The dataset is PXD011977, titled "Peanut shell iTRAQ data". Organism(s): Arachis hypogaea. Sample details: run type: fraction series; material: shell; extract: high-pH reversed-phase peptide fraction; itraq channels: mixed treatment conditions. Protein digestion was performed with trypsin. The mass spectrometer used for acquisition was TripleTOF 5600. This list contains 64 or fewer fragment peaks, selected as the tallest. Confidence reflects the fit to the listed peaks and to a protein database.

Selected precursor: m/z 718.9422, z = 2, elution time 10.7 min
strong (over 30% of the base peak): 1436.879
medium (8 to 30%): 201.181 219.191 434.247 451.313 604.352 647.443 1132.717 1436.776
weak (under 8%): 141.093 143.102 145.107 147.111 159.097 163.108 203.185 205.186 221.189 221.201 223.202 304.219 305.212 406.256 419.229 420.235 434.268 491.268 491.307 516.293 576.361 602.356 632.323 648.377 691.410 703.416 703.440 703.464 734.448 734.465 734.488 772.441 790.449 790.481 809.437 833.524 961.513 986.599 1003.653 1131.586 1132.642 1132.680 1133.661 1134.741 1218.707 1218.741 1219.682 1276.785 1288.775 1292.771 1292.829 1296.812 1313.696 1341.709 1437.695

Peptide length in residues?
The peptide is 8 residues long.

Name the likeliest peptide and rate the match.
1) (+304.21)-EGIVSPVK(+304.21) (confidence 0.99)

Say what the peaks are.
prec (1436.879), b3 (604.352), y1 (451.313), b1 (434.247), y3 (647.443), tag ion (305.212), b5-H2O (772.441), y4 (734.465), b2 (491.268), b4 (703.440), a3 (576.361), y7 (1003.653), b5 (790.449), b7 (986.599), a1 (406.256), y5 (833.524)

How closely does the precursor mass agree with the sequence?
The m/z calculates to 718.9503, so the error is -11.2 ppm.

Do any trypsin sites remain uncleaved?
No, none.